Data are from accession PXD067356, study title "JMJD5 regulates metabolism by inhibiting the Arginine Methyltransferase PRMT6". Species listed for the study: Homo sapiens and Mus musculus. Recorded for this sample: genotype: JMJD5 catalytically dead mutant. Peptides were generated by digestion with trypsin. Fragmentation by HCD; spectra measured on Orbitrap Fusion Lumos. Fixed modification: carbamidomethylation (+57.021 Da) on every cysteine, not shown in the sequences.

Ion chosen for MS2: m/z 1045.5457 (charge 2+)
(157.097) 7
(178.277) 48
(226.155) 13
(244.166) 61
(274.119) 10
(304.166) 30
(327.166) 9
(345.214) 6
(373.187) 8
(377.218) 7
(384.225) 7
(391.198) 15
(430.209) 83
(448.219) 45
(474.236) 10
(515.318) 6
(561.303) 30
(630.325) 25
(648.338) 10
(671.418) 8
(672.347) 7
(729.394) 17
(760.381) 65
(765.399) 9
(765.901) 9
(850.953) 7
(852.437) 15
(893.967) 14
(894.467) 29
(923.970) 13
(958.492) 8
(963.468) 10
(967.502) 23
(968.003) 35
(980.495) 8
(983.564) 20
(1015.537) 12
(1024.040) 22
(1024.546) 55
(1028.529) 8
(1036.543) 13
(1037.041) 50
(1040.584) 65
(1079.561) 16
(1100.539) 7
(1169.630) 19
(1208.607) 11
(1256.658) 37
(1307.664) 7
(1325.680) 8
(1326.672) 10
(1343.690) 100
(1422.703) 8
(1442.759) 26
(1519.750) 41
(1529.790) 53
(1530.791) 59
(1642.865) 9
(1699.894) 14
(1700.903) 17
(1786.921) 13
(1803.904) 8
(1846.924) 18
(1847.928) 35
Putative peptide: [+43.0058]-LFSGLSVSSEGPSQRLGTPK - fairly confident, 90%
Molecular formula: C90H148N26O31 | Theoretical neutral mass: 2089.0804 Da | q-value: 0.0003 | From protein: Disks large-associated protein 5 (DLGAP5, Q15398) | Position in protein: 622-641 | Observed mass: 2089.077 Da | Stretches of unproven order: P12-Q14, L16-G17, P19-K20
Assigned peaks:
y2 +PK	244.166
y3 +T	345.214
y5 +LG	515.318
y6 +R	671.418
y9 +PSQ	983.564
y10 +G	1040.584
y11 +E	1169.630
y12 +S	1256.658
y13 +S	1343.690
y13^2	672.347
y14 +V	1442.759
y15 +S	1529.790
y15^2	765.399
y16 +L	1642.865
y17 +G	1699.894
y18 +S	1786.921
y18^2	893.967
y19^2 +F	967.502
b1 +[+43.0058]-L	157.097
b2 +F	304.166
b3 +S	391.198
b4 +G	448.219
b5 +L	561.303
b6 +S	648.338
b18	1846.924
b18^2	923.970
y2-H2O	226.155
y4-H2O	384.225
y13-H2O	1325.680
y13-NH3	1326.672
y19-H2O^2	958.492
b3-H2O	373.187
b4-H2O	430.209
b6-H2O	630.325
b7-H2O	729.394
prec-H2O^2	1036.543
prec-NH3^2	1037.041
y15^2+i	765.901
y18^2+i	894.467
y19^2+i	968.003
y15+i	1530.791
y17+i	1700.903
b18+i	1847.928